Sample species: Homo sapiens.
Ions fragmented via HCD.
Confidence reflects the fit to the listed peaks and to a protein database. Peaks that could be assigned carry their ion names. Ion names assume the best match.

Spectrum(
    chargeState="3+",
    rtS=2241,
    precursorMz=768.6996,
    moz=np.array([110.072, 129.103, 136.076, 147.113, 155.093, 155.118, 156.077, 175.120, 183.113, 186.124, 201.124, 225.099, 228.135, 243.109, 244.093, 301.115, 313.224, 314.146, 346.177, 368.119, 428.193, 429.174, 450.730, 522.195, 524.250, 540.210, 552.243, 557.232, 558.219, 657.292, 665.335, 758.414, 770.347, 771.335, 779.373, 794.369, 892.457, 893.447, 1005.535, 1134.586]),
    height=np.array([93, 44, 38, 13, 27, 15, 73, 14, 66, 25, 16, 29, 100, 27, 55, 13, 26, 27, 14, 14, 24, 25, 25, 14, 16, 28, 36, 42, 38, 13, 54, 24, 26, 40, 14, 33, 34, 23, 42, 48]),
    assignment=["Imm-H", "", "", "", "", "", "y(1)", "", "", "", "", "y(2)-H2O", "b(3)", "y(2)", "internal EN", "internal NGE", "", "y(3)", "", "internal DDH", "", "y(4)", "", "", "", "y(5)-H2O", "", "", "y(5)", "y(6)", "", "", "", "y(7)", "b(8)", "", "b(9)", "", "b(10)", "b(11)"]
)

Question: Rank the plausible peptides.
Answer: AGVLADDHLIEVNGENVEDASH (0.99)

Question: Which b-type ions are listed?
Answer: b3, b8, b9, b10 and b11.

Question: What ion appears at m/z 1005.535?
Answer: The ion observed at m/z 1005.535 is b(10). It represents the first 10 residues (AGVLADDHLI), charge 1+.

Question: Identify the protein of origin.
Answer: Na(+)/H(+) exchange regulatory cofactor NHE-RF3 (PDZK1, Q5T2W1), residues 172 to 193 (other genes whose proteins hold it: 1).

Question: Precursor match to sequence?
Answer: Using the theoretical m/z of 768.6961, one obtains an error of +4.5 ppm.